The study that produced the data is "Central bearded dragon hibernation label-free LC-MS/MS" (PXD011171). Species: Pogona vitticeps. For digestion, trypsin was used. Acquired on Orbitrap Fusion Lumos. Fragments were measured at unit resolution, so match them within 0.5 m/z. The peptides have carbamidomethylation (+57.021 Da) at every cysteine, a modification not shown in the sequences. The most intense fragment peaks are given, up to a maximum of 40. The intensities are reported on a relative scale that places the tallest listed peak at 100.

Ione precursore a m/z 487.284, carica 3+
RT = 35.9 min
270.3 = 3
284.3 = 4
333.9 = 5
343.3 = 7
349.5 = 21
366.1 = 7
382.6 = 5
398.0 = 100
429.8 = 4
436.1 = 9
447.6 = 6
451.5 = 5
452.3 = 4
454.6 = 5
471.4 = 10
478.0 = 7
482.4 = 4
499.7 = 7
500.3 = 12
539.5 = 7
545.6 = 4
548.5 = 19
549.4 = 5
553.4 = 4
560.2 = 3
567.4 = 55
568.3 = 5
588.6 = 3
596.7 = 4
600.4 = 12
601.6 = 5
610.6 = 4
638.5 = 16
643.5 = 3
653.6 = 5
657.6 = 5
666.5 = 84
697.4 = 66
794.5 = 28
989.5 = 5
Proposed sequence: IRAPEVPPEKPAR, 0.99
Mods: none
Monoisotopic mass: 1458.8307 Da
Matched intensity: 76%
Cleavages seen: 8 of 12
Protein match: Titin (TTN, A0ABM5EUM0)
Protein positions: 10325-10337
Protein's organism: Pogona vitticeps
Observed mass: 1458.830 Da
Interpreted peaks:
y7++ 398.0
b6 666.5
y6 697.4
b5 567.4
y7 794.5
y6++ 349.5
a6 638.5
y5 600.4
y4 471.4
y3 343.3
y5 M+1 601.6
b6++ 333.9
b9 989.5
b5 M+1 568.3
b5++ 284.3
b2 270.3
b12++ 643.5